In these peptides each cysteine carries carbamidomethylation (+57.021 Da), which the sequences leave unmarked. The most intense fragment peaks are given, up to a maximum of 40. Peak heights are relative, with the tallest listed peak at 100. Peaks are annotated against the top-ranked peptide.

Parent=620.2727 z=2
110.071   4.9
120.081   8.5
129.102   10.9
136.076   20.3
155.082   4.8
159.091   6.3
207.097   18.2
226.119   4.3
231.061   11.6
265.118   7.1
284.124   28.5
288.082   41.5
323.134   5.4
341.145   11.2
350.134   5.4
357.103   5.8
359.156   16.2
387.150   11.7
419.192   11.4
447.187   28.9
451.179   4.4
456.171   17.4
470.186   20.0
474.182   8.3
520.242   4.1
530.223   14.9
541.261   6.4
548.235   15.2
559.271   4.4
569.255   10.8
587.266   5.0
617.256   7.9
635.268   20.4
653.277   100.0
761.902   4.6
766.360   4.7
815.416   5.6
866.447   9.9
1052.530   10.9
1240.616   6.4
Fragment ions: y6 (653.277) | b3 (288.082) | int. PGEY (447.187) | int. PGE (284.124) | y6-H2O (635.268) | Imm-Y (136.076) | y2 (207.097) | b5-H2O (456.171) | a4 (359.156) | int. PGEYT (548.235) | b4 (387.150) | b2 (231.061) | b6-H2O (569.255) | b5 (474.182) | int. YT (265.118) | int. GEY (350.134) | b6 (587.266) | int. PG (155.082) | y7 (766.360) | a6 (559.271) | int. GEYT (451.179)
Best match: DDGVSIPGEYTS (very high, 99%)
Modified residues: none
Formula: C52H78N12O23
Monoisotopic mass: 1238.5303 Da
Precursor mass error: +0.5 ppm
Share of listed intensity explained: 71%
Source protein: Protein arginine N-methyltransferase 5 (PRMT5, O14744)
Position in protein: 459-470
Order taken from the database: P7-Y10, T11-S12

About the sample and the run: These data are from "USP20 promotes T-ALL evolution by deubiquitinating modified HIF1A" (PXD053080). Species sampled: Homo sapiens. Sample details: material: cell lysate immunoprecipitate; genotype: USP20-Flag overexpression; treatment: anti-Flag (USP20-Flag) pull-down. Digested with trypsin. The instrument used was Orbitrap Exploris 480. The peak lists were processed by MaxQuant, which moves fragments of known charge to their 1+ m/z.